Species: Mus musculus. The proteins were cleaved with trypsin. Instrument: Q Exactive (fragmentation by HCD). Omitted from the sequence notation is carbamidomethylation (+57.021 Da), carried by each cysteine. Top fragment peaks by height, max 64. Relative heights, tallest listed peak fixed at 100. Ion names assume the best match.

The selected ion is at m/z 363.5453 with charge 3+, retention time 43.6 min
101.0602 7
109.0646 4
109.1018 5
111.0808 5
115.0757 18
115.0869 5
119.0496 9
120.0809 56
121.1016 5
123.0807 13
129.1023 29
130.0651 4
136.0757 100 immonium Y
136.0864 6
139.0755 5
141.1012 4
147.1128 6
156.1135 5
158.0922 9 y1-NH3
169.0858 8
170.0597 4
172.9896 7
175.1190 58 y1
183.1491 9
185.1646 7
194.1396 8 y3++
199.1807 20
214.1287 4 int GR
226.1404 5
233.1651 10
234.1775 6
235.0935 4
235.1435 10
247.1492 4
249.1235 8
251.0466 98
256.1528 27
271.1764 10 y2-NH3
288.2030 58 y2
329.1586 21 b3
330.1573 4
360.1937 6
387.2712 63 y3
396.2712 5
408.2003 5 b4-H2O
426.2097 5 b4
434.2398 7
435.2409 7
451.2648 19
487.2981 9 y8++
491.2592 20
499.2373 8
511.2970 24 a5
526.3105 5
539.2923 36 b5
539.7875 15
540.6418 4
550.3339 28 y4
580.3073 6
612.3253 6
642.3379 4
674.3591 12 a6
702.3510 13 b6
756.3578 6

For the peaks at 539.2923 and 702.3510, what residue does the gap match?
A residue mass of 163.0633, that of tyrosine (Y), matches the observed gap of 163.0587.

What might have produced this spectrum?
DGRPLYVLR
Assignment confidence: almost certain

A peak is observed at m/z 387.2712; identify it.
m/z 387.2712 corresponds to y3, i.e. the last 3 residues (VLR), charge 1+.

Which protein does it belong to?
SEC14-like protein 1 (Sec14l1, A8Y5H7), residues 337 to 345.

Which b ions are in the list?
b3, b4, b5 and b6.

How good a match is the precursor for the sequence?
m/z (calc) = 363.5452; error = +0.2 ppm.